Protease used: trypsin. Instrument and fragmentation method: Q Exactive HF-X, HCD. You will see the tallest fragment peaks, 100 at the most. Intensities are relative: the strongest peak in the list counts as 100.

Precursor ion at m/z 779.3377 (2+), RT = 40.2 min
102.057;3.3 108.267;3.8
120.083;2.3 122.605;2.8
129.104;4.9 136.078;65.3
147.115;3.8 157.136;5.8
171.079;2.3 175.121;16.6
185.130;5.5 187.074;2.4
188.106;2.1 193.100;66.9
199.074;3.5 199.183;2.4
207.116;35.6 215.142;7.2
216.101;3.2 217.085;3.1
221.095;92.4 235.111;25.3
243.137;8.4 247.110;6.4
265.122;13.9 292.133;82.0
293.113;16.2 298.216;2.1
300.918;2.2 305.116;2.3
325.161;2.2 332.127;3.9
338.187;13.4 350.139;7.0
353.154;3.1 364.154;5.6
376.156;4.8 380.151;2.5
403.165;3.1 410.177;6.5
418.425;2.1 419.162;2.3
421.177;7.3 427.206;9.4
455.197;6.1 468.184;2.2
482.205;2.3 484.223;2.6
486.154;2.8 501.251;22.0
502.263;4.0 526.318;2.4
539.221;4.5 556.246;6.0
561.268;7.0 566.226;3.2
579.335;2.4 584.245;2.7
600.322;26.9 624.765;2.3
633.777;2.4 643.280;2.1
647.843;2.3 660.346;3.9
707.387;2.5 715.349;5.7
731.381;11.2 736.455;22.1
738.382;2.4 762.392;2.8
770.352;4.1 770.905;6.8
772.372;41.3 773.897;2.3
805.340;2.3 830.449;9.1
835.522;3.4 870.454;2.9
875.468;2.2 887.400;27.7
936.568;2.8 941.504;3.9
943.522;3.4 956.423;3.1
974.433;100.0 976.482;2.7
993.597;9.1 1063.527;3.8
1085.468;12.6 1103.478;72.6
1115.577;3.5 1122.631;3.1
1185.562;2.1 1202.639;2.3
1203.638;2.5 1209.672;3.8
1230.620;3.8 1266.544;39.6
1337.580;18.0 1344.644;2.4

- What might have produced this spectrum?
  GYAYESDGDVYYR
Conf.: very strong

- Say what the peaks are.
  102.057 imm E, 136.078 imm Y, 175.121 y_1, 193.100 a_2, 199.074 internal ES-H2O, 207.116 internal YA-CO, 217.085 internal ES, 221.095 b_2, 235.111 internal YA, 292.133 b_3, 338.187 y_2, 364.154 internal AYE, 380.151 internal YES, 427.206 a_4, 455.197 b_4, 484.223 y_3-NH3, 501.251 y_3, 556.246 a_5, 566.226 b_5-H2O, 584.245 b_5, 600.322 y_4, 624.765 y_10-H2O 2+, 633.777 y_10 2+, 715.349 y_5, 772.372 y_6, 887.400 y_7, 956.423 y_8-H2O, 974.433 y_8, 1085.468 y_9-H2O, 1103.478 y_9, 1266.544 y_10, 1337.580 y_11